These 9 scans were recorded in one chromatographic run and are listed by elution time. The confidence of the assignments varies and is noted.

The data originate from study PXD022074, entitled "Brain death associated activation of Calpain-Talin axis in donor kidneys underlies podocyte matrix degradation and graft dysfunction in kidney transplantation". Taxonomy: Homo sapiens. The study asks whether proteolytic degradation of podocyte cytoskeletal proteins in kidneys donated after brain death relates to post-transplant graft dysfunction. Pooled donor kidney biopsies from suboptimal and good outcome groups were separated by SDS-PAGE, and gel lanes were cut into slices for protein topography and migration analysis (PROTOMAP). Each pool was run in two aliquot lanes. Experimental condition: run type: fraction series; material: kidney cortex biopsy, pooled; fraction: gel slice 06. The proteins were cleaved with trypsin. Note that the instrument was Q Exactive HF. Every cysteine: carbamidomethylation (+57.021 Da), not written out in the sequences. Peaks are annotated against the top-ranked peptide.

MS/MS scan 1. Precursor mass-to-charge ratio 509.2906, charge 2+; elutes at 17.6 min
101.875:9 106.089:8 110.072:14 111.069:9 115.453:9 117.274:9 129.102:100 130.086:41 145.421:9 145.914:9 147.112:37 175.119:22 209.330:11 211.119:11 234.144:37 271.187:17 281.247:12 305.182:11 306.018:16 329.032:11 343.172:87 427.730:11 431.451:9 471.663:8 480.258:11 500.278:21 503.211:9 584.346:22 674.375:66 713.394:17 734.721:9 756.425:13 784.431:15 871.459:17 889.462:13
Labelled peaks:
- y1, 147.112
- y2, 234.144
- y3, 305.182
- b5, 584.346
- b6, 713.394
- b7, 784.431
- b8, 871.459
- y1-18, 129.102
- y1-17, 130.086
- p-18^2+, 500.278
Peptide call: ALRKDEASK [confident]
Theoretical neutral mass: 1016.5615 Da
Precursor error: +5.1 ppm
Protein match: ELKS/Rab6-interacting/CAST family member 1 (ERC1, Q8IUD2)
Protein's organism: Homo sapiens

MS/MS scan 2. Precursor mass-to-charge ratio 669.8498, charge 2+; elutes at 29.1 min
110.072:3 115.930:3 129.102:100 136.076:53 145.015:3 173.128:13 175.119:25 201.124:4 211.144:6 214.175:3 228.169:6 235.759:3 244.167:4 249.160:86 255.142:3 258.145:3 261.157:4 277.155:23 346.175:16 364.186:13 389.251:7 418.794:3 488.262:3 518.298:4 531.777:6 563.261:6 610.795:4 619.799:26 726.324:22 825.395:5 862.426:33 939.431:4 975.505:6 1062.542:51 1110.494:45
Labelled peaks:
- y2, 261.157
- y3, 389.251
- y4, 518.298
- y8, 862.426
- y9, 975.505
- y9^2+, 488.262
- y10, 1062.542
- y10^2+, 531.777
- b2, 277.155
- b3, 364.186
- y1-18, 129.102
- b3-18, 346.175
- a2, 249.160
- internal IS-28, 173.128
- internal IS, 201.124
- internal EK, 258.145
- imm(Y), 136.076
Peptide call: YISIGSEAEKNK [confident]
Theoretical neutral mass: 1337.6827 Da
Precursor error: +1.8 ppm
Protein match: Leucyl-cystinyl aminopeptidase (LNPEP, Q9UIQ6)
Protein's organism: Homo sapiens
Probable second peptide in the scan: VKGNNVYCLDR, charge 2, m/z 669.34; its peaks: y1 175.119, b2 228.169, y4 563.261, y5 726.324, y6 825.395, y7 939.431, y9 1110.494

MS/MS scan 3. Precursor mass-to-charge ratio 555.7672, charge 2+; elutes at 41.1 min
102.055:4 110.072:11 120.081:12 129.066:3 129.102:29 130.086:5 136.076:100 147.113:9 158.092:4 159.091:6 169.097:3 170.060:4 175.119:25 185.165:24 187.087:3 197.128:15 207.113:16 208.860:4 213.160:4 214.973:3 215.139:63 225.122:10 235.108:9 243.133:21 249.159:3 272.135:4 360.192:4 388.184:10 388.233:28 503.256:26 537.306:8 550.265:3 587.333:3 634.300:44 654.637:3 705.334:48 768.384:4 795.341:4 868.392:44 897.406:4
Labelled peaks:
- y1, 175.119
- y3, 388.233
- y4, 503.256
- y5, 634.300
- y6, 705.334
- y7, 868.392
- b2, 243.133
- y1-17, 158.092
- y2-17, 272.135
- b2-18, 225.122
- b3-18, 388.184
- a1, 102.055
- a2, 215.139
- internal YA-28, 207.113
- internal YA, 235.108
- imm(Y), 136.076
Peptide call: ELYAMDVNR [confident]
Theoretical neutral mass: 1109.5175 Da
Precursor error: +2.1 ppm
Protein match: Cordon-bleu protein-like 1 (COBLL1, Q53SF7)
Protein's organism: Homo sapiens

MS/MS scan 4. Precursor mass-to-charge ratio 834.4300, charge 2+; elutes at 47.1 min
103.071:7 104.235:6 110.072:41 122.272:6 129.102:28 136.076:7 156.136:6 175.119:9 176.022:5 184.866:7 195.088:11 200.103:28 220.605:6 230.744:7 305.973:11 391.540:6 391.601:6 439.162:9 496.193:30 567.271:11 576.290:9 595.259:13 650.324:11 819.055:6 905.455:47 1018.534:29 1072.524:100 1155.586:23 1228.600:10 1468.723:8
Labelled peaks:
- y1, 175.119
- y8, 905.455
- y9, 1018.534
- y10, 1155.586
- b2, 200.103
- b6, 650.324
- imm(H), 110.072
Peptide call: AQLEAHLGQVMESVR [probable]
Theoretical neutral mass: 1666.8461 Da
Precursor error: -0.4 ppm
Protein match: Golgin subfamily A member 2 (GOLGA2, Q08379)
Protein's organism: Homo sapiens

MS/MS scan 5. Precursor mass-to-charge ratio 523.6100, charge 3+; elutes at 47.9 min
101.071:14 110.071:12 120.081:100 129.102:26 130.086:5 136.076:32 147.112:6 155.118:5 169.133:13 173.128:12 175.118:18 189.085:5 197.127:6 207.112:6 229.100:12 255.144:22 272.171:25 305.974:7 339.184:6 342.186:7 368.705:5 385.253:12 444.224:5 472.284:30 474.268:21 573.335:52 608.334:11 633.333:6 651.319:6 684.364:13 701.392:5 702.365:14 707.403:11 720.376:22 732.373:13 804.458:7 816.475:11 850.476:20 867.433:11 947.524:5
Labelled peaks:
- y1, 175.118
- y7, 732.373
- a2, 173.128
- imm(Q), 101.071
Peptide call: VTAPQPAATNGDLASR [possible]

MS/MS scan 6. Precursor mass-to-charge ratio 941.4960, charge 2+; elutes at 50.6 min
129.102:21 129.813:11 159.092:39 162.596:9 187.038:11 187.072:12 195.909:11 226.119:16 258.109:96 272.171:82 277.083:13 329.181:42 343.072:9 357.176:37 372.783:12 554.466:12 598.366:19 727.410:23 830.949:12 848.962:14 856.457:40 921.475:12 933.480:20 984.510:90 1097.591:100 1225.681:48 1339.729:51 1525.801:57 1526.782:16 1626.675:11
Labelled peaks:
- y2, 272.171
- y5, 598.366
- y6, 727.410
- y7, 856.457
- y8, 984.510
- y9, 1097.591
- y10, 1225.681
- y11, 1339.729
- y12, 1525.801
- b2, 187.072
- b3, 258.109
- b4, 357.176
- a4, 329.181
- imm(W), 159.092
Peptide call: ADAVWNKIQEENVIPR [confident]
Theoretical neutral mass: 1880.9745 Da
Precursor error: +1.6 ppm
Protein match: Leucine-rich PPR motif-containing protein, mitochondrial (LRPPRC, P42704)
Protein's organism: Homo sapiens

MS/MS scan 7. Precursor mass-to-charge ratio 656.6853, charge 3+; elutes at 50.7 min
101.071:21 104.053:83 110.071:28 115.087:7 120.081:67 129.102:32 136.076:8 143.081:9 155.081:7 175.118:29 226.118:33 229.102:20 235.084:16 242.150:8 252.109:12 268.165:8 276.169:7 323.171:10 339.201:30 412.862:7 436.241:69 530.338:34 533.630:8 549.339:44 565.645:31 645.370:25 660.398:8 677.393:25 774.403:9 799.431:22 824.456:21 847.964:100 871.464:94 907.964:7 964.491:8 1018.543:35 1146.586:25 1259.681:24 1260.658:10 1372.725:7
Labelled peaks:
- y1, 175.118
- y4, 530.338
- y5, 645.370
- y6, 774.403
- y7, 871.464
- y7^2+, 436.241
- y8, 1018.543
- y9, 1146.586
- y10, 1259.681
- y13^2+, 799.431
- y14^2+, 847.964
- y14^3+, 565.645
- b2, 143.081
- a2, 115.087
- internal PQ, 226.118
- internal MP, 229.102
- internal QI, 242.150
- internal PPQ, 323.171
- internal PQI, 339.201
- internal PPQII, 549.339
- internal PPQIIQ, 677.393
- imm(Q), 101.071
- imm(M), 104.053
- imm(F), 120.081
Peptide call: AAMPPQIIQFPEDQKVR [confident]
Theoretical neutral mass: 1967.0299 Da
Precursor error: +2.1 ppm
Protein match: Myosin light chain kinase, smooth muscle (MYLK, Q15746)
Protein's organism: Homo sapiens

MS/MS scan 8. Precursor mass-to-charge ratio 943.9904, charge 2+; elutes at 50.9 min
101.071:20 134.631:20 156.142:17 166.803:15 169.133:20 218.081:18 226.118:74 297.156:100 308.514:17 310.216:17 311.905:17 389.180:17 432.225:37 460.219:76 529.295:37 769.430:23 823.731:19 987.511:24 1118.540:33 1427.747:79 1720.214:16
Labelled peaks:
- y5, 529.295
- y10, 987.511
- y11, 1118.540
- y14, 1427.747
- b3, 389.180
- b4, 460.219
- b7, 769.430
- a4, 432.225
- internal PQ, 226.118
- internal PQA, 297.156
- imm(Q), 101.071
Peptide call: YPQAPVIMGNTSVGPEVK [probable]
Theoretical neutral mass: 1885.9608 Da
Precursor error: +2.9 ppm
Protein match: Aldehyde oxidase (AOX1, Q06278)
Protein's organism: Homo sapiens

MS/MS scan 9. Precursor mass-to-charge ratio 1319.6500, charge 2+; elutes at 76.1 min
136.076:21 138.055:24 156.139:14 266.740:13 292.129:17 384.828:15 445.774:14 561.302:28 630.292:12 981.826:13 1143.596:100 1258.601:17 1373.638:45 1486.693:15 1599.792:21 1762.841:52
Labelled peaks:
- y5, 561.302
- y11, 1143.596
- y13, 1373.638
- y15, 1599.792
- b6-18, 630.292
- internal YQ, 292.129
- imm(Y), 136.076
Peptide call: AVYQDADIYLLDDPLSAVDAEVSR [possible]